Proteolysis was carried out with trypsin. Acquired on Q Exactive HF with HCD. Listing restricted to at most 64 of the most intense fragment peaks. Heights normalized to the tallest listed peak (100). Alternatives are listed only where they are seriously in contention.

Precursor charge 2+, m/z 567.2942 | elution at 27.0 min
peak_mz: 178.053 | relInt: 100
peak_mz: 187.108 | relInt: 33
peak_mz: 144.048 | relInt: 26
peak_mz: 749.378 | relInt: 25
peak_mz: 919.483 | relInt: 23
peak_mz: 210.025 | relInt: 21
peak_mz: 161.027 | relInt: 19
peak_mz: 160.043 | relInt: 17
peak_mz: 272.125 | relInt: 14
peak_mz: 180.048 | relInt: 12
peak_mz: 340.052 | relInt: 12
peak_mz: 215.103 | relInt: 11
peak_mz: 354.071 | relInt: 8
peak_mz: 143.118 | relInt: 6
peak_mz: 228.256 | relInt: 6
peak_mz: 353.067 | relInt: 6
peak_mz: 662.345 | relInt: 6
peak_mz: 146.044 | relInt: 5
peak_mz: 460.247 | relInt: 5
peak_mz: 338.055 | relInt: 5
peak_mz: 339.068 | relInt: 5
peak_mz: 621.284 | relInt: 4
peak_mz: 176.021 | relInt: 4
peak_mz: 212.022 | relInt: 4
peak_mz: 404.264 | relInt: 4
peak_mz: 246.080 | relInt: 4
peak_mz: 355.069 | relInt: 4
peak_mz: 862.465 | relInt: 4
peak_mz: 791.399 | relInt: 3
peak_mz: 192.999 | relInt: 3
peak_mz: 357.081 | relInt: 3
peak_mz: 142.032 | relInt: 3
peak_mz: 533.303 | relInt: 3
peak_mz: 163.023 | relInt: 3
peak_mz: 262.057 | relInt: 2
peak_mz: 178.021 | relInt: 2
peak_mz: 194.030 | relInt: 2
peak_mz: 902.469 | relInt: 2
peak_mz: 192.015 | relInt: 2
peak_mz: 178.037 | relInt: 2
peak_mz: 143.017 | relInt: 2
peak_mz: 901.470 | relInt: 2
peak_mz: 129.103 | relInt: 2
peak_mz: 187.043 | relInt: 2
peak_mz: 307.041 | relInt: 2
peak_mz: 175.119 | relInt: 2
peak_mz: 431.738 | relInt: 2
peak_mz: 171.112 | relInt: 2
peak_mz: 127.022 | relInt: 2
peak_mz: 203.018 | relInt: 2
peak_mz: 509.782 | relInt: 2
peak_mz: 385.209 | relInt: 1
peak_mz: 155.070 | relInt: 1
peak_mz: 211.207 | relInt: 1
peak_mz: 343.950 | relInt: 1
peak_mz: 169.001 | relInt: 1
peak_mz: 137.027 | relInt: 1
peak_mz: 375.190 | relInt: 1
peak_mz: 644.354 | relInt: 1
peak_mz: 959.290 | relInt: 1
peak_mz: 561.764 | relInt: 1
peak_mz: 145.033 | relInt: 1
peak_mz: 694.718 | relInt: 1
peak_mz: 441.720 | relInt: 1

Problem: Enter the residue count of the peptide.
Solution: Residues: 10.

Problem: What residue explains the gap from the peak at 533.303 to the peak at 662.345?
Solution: With a residue mass of 129.043, glutamate (E) matches the gap of 129.042.

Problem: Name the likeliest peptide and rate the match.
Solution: DVGLSEETRK 0.99

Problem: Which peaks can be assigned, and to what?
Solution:
187.108  a2
749.378  y6
919.483  y8
272.125  b3
215.103  b2
662.345  y5
460.247  y8(2+)
404.264  y3
862.465  y7
533.303  y4
902.469  y8-17
901.470  y8-18
129.103  y1-18
431.738  y7(2+)
509.782  y9(2+)
385.209  b4
375.190  y6(2+)

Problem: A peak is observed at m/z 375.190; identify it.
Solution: The peak at m/z 375.190 belongs to y6(2+), i.e. the last 6 residues (SEETRK), charge 2+.